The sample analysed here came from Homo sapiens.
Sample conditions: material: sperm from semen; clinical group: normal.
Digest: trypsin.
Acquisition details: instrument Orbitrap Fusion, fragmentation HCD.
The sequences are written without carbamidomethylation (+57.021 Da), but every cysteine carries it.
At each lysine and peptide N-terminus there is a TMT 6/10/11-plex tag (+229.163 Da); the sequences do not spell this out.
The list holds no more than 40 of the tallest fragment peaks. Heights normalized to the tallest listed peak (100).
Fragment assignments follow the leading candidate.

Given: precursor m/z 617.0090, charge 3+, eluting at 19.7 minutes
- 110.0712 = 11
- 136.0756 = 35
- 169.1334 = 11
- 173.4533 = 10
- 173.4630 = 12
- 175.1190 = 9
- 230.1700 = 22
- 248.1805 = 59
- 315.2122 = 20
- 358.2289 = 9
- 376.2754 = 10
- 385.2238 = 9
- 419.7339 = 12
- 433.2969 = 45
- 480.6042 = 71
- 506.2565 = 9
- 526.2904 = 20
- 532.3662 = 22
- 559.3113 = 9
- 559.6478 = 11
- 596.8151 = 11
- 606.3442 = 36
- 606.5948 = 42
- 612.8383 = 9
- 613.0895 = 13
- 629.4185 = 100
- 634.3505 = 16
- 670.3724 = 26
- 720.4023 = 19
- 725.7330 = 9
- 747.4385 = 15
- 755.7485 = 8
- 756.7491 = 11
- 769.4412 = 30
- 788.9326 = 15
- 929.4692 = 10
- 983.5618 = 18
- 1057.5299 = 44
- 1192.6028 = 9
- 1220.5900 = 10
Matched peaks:
136.08  imm(Y)
230.17  whole tag
315.21  y4++
358.23  b1+
376.28  y1+
433.30  y2+
532.37  y3+
629.42  y4+
670.37  b4+
769.44  b5+
929.47  b6+
1057.53  b8+
1192.60  a9+
1220.59  b9+
Candidate peptides:
  QPTNVCAGYPVGK - 99%
Calculated monoisotopic mass: 1847.9969 Da
Share of listed intensity explained: 45%
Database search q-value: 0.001
Protein match: Acrosin (ACR, P10323)
Taxon: Homo sapiens
Termini: one end was not made by the enzyme
Residues the ladder does not order: P2-N4, A7-G8